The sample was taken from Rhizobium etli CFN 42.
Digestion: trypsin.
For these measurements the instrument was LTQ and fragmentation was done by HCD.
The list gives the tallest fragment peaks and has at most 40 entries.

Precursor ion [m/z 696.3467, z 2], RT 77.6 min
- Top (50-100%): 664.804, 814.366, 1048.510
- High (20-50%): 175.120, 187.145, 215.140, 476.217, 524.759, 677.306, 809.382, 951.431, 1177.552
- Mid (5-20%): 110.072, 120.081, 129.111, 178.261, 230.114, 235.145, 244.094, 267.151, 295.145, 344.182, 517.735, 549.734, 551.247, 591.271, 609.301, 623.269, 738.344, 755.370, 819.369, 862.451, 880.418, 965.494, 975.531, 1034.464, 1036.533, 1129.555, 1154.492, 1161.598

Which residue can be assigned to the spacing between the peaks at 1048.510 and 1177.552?
Gap of 129.042 observed, consistent with residue mass 129.043 for glutamate (E).

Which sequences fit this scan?
TIEPAAAEYAAER - near certain, 99%

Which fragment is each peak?
m/z 175.120: y1
m/z 187.145: a2
m/z 215.140: b2
m/z 344.182: b3
m/z 524.759: y10++
m/z 609.301: y5
m/z 738.344: y6
m/z 809.382: y7
m/z 880.418: y8
m/z 1048.510: y10
m/z 1177.552: y11

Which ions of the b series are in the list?
b2 and b3.

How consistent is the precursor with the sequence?
Error in ppm: +4.3 (calculated m/z 696.3437).